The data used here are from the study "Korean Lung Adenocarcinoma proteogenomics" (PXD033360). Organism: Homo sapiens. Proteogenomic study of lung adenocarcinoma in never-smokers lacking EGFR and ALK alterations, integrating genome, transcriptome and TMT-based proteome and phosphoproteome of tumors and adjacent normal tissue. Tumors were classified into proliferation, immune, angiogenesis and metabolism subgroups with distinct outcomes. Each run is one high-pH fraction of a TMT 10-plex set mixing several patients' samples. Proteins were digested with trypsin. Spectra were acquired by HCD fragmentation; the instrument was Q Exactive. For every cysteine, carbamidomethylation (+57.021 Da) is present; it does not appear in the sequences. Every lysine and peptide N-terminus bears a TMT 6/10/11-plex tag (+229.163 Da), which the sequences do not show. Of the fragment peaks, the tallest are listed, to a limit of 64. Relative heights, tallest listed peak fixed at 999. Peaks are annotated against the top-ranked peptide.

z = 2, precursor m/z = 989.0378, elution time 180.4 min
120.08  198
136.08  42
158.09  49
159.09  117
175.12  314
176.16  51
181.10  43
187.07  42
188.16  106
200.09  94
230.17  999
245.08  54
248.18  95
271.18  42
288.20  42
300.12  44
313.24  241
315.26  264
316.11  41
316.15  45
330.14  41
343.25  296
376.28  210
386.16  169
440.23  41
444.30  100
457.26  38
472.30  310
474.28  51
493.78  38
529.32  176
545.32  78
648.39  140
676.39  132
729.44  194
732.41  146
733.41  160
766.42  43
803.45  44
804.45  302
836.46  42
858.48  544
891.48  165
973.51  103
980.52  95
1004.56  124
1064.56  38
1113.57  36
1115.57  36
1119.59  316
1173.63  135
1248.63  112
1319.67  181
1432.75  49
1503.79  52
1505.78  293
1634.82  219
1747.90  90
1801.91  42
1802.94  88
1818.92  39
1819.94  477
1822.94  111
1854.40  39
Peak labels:
120.08 imm. F
158.09 y1-17
159.09 imm. W
175.12 y1
187.07 EG internal
230.17 whole tag
245.08 DE internal
271.18 y2-17
288.20 y2
315.26 a1
316.11 DEA internal
316.15 SID internal
343.25 b1
444.30 a2
457.26 y3-17
472.30 b2
474.28 y3
529.32 b3
545.32 y4
648.39 a4
676.39 b4
729.44 y6
804.45 b5
858.48 y7
891.48 b6
973.51 y8
980.52 precursor-17^2+
1004.56 b7
1119.59 b8
1173.63 y10
1248.63 b9
1319.67 b10
1432.75 b11
1503.79 b12
1505.78 y13
1634.82 y14
Best match: LEGFQSIDEAIAWLR (prob. 0.99)
Molecular formula: C88[13C]4H142N21[15N]O26 | Calculated mass: 1976.0570 Da | Precursor mass error: +2.0 ppm | Share of listed intensity explained: 71% | Bond coverage: 14 of 14 | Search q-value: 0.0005 | Protein match: Protein FAM167A (FAM167A, Q96KS9) | Precursor neutral mass: 1976.061 Da | Order not shown by the fragments: none